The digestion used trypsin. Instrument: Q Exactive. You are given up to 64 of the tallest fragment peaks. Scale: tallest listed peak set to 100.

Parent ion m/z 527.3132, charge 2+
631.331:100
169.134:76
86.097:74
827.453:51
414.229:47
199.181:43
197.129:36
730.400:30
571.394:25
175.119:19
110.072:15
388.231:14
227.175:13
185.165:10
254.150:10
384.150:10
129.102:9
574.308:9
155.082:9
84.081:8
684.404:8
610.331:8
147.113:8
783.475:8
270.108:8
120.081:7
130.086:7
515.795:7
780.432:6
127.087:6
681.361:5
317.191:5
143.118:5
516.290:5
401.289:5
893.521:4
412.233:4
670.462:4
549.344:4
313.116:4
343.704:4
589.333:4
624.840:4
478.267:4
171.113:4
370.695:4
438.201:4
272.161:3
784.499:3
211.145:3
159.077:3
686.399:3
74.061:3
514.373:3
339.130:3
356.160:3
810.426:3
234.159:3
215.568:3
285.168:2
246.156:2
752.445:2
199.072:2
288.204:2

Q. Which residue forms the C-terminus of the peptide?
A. Arginine, i.e. R.

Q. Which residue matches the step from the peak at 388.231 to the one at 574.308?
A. They sit 186.077 apart, and that matches tryptophan (W) (residue mass 186.079).

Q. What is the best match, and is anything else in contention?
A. LLPVGWAAAR
Posterior probability: 99%

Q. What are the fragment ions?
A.
* 631.331 = y6
* 169.134 = internal PV-CO
* 86.097 = imm(L/I)
* 827.453 = y8
* 414.229 = y8^2
* 199.181 = a2
* 197.129 = internal PV
* 730.400 = y7
* 175.119 = y1
* 388.231 = y4
* 227.175 = b2
* 254.150 = internal PVG
* 574.308 = y5
* 317.191 = y3
* 211.145 = internal LP
* 810.426 = y8-NH3
* 246.156 = y2